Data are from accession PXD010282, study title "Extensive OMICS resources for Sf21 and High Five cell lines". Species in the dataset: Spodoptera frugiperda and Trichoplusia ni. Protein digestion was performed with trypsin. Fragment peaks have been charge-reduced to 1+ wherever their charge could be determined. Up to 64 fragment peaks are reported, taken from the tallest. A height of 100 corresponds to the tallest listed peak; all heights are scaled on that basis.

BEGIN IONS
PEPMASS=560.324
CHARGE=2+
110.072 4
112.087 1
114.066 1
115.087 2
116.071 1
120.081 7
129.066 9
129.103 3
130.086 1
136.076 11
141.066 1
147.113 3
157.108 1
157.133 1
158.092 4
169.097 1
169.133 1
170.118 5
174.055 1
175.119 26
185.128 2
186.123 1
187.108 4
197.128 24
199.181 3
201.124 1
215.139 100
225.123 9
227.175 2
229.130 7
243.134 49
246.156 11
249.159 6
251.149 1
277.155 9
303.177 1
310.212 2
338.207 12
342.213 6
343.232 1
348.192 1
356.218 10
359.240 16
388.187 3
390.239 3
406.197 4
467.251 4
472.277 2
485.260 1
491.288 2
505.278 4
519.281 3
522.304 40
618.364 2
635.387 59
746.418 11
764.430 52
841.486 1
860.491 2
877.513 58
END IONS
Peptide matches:
  EILELYLAR (almost certain, 99%)
Mods: none
Chemical formula: C52H86N12O15
Monoisotopic mass: 1118.6336 Da
Matched intensity: 86%
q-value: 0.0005
Residues whose order the peaks leave open: E1-I2
Matched peaks: y1 = 175.119, y2 = 246.156, y3 = 359.240, y4 = 522.304, y5 = 635.387, y6 = 764.430, y7 = 877.513, b2 = 243.134, b3 = 356.218, b4 = 485.260, y1-H2O = 157.108, y1-NH3 = 158.092, y2-NH3 = 229.130, y3-NH3 = 342.213, y4-NH3 = 505.278, y5-NH3 = 618.364, y6-H2O = 746.418, y7-NH3 = 860.491, b2-H2O = 225.123, b3-H2O = 338.207, b4-H2O = 467.251, a2 = 215.139, internal-LA-CO = 157.133, internal-LA = 185.128, internal-IL-CO = 199.181, internal-IL = 227.175, internal-LY-CO = 249.159, internal-LY = 277.155, internal-YLA = 348.192, internal-ELY-H2O = 388.187, internal-LYL = 390.239, internal-ELY = 406.197, internal-LELY = 519.281, imm. R-NH3 = 112.087, imm. Y = 136.076